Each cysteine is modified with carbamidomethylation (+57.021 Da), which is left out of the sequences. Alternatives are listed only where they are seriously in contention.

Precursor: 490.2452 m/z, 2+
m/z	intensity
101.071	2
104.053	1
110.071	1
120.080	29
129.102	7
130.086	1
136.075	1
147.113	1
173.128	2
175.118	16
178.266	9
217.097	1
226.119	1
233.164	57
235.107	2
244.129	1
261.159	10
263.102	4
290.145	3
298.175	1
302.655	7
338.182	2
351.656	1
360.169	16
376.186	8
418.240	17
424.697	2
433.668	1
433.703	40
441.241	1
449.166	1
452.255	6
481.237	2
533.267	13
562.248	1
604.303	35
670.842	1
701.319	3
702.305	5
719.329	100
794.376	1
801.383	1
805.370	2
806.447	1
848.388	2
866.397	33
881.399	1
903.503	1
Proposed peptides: {"LFDADKDR": "99%"}
Elemental formula: C42H66N12O15 | Calculated mass: 978.4771 Da | Mass error: -1.2 ppm | Bonds covered: 7 of 7 | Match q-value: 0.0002 | From protein: Glucose-6-phosphate isomerase (GPI, A0A2I3NEH6)
Explained peaks: 120.08 (Imm-F) | 175.12 (y1) | 233.16 (a2) | 235.11 (int. FD-28) | 244.13 (int. DK) | 261.16 (b2) | 263.10 (int. FD) | 290.15 (y2) | 302.66 (y5^2) | 351.66 (y6-17^2) | 360.17 (y6^2) | 376.19 (b3) | 418.24 (y3) | 424.70 (y7-18^2) | 433.70 (y7^2) | 449.17 (int. FDAD) | 481.24 (precursor-18^2) | 533.27 (y4) | 562.25 (b5) | 604.30 (y5) | 701.32 (y6-18) | 702.31 (y6-17) | 719.33 (y6) | 805.37 (b7) | 848.39 (y7-18) | 866.40 (y7)

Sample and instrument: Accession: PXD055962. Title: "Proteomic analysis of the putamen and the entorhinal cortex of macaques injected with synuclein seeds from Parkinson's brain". Digestion enzyme: trypsin. Peptides were fragmented with HCD and the spectra were recorded on Orbitrap Fusion Lumos.